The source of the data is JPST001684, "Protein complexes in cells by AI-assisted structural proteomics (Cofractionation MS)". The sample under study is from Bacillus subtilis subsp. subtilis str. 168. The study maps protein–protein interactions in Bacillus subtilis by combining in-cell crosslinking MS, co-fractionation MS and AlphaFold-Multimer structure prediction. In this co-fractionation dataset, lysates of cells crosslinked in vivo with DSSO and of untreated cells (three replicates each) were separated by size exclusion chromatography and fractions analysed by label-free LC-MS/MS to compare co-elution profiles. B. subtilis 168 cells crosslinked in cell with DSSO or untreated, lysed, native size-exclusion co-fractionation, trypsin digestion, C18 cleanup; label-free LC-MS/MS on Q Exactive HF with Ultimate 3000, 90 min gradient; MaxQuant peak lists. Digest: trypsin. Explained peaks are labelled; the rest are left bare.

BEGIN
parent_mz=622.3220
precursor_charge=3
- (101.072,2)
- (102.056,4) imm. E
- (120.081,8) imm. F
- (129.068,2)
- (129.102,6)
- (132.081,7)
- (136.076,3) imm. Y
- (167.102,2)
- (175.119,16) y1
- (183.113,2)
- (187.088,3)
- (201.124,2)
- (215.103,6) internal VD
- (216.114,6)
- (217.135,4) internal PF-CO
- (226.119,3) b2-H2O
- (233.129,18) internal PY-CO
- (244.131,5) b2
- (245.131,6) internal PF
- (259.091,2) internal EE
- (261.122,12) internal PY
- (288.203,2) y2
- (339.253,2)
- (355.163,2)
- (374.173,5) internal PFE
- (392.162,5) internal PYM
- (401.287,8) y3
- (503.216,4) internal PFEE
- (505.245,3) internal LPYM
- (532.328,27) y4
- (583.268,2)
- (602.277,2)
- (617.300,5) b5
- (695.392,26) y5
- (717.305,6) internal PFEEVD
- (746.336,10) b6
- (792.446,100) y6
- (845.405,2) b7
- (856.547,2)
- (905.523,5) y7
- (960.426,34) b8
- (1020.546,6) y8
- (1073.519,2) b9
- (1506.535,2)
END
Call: KDPFEEVDLPYMLLR
Reliability: firm
Alternatives: none in contention
Modifications: none; Precursor error: +0.1 ppm; Cleavages seen: 11 of 14; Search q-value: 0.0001; Protein match: Probable ATP-dependent helicase YpvA (ypvA, P50831); Taxon: Bacillus subtilis